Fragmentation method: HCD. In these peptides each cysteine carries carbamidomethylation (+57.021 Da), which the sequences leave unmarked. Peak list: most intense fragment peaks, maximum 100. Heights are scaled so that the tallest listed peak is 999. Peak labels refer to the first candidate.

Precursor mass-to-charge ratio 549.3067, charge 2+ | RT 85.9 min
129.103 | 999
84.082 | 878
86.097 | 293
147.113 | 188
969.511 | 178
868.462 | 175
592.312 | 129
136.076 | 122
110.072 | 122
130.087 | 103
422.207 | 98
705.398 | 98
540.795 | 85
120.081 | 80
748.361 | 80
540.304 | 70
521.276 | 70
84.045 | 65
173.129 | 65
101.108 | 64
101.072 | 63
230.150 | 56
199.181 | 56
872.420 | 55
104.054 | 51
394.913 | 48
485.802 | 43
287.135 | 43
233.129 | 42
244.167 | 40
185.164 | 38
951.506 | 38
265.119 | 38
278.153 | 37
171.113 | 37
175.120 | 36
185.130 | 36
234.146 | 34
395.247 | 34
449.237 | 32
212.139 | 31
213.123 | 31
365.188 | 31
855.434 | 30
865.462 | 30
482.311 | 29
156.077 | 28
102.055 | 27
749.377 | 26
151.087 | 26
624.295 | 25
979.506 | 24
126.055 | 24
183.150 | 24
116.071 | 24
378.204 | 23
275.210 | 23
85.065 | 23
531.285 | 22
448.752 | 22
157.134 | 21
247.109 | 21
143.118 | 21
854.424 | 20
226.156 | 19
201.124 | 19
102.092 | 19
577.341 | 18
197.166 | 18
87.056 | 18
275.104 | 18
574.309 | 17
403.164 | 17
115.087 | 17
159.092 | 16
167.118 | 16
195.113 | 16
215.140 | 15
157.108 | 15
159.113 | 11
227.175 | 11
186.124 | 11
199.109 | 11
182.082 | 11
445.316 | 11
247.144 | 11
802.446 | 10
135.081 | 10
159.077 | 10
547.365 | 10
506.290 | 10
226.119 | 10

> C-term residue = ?
Lysine, i.e. K.

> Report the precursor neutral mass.
The m/z less the proton mass (1.00728), all multiplied by 2, is 1096.599 Da.

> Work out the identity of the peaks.
- immonium K-NH3, 84.082
- immonium L/I, 86.097
- a1, 101.108
- immonium M, 104.054
- y1-H2O, 129.103
- y1-NH3, 130.087
- immonium Y, 136.076
- y1, 147.113
- b2-H2O, 212.139
- b2-NH3, 213.123
- b2, 230.150
- y2, 278.153
- y3, 365.188
- TYL internal, 378.204
- y4, 422.207
- TYLA internal, 449.237
- y5, 521.276
- precursor-H2O++, 540.304
- precursor-NH3++, 540.795
- y6-H2O, 574.309
- b5, 577.341
- y6, 592.312
- y7, 705.398
- b8-H2O, 802.446
- y8, 868.462
- b9, 951.506
- y9, 969.511

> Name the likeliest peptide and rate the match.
{"KTYLAVGSMK": "99%"}

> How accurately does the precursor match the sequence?
The calculated value is m/z 549.3048, and the resulting error is +3.4 ppm.